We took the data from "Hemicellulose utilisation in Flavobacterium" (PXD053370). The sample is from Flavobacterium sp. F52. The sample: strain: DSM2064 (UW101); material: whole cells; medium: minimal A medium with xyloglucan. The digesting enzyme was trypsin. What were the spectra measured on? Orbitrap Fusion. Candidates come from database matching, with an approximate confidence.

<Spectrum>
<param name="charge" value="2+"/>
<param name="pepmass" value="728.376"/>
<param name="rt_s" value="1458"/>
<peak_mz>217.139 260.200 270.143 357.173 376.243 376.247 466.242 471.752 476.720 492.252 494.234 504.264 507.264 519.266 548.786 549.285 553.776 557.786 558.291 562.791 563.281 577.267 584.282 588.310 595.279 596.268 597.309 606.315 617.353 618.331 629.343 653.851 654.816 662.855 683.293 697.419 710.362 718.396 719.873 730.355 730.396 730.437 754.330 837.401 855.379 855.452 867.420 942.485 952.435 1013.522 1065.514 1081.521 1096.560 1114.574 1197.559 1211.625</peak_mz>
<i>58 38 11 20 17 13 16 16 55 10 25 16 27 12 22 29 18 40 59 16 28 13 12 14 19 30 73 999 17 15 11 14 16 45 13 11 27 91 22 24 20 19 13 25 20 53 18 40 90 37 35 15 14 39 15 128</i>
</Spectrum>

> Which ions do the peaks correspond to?
217.139,a(2)
260.200,y(2)
270.143,internal-PTA
357.173,internal-PTAS
471.752,y(8)²⁺
494.234,internal-PTASH
504.264,y(4)
507.264,y(9)²⁺
548.786,y(10)-H2O²⁺
549.285,y(10)-H2O²⁺ 13C
557.786,y(10)²⁺
595.279,internal-PTASHT
597.309,y(11)-H2O²⁺
606.315,y(11)²⁺
617.353,y(5)
653.851,y(12)-H2O²⁺
662.855,y(12)²⁺
718.396,y(6)
719.873,precursor-NH3²⁺
855.452,y(7)
942.485,y(8)
1013.522,y(9)
1081.521,b(10)
1096.560,y(10)-H2O
1114.574,y(10)
1211.625,y(11)

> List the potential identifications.
MIPTASHTLEDIK 99%

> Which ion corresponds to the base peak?
What appears at m/z 606.315 is y(11)²⁺, namely the last 11 residues (PTASHTLEDIK), charge 2+.